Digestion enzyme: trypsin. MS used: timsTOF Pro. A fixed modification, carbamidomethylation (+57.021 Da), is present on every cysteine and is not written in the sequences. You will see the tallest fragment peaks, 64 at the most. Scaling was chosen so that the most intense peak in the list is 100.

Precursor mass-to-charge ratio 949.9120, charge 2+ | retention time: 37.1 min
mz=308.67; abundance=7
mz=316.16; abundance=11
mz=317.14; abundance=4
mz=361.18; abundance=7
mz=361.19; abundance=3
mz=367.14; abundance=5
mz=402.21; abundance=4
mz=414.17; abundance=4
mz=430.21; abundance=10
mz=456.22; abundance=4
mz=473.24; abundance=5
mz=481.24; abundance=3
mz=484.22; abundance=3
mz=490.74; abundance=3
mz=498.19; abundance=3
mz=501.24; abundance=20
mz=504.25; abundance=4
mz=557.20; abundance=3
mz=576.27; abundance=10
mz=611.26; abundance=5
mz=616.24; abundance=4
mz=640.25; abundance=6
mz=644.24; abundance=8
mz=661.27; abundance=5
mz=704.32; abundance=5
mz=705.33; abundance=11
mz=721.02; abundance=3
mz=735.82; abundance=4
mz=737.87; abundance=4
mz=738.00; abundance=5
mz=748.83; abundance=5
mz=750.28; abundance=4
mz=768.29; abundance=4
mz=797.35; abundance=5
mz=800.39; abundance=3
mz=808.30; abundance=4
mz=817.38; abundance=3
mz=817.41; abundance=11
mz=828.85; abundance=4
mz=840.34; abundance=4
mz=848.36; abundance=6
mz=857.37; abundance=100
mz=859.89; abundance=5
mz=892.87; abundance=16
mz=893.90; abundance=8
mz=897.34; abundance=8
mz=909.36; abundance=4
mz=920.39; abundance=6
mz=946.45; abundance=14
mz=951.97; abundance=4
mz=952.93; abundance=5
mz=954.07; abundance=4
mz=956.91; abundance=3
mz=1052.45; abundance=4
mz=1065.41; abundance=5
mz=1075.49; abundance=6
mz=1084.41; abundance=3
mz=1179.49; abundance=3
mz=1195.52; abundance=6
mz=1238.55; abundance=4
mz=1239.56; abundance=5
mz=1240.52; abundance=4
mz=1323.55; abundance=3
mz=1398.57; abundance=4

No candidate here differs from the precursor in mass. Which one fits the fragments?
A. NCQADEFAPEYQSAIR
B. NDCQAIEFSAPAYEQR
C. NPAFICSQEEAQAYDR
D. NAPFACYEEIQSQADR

NAPFACYEEIQSQADR, choice D.

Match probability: 99%
Annotated peaks: internal APF at 316.16, y3 at 361.18, a4 at 402.21, b4 at 430.21, a5 at 473.24, b5-NH3 at 484.22, b5 at 501.24, y5 at 576.27, y10-NH3++ at 611.26, b6-NH3 at 644.24, b6 at 661.27, y6 at 704.32, y7-NH3 at 800.39, y7 at 817.41, y14-H2O++ at 848.36, y14++ at 857.37, y8 at 946.45, y9 at 1075.49, y10 at 1238.55, y10 isotope at 1239.56, b11 at 1323.55, y11 at 1398.57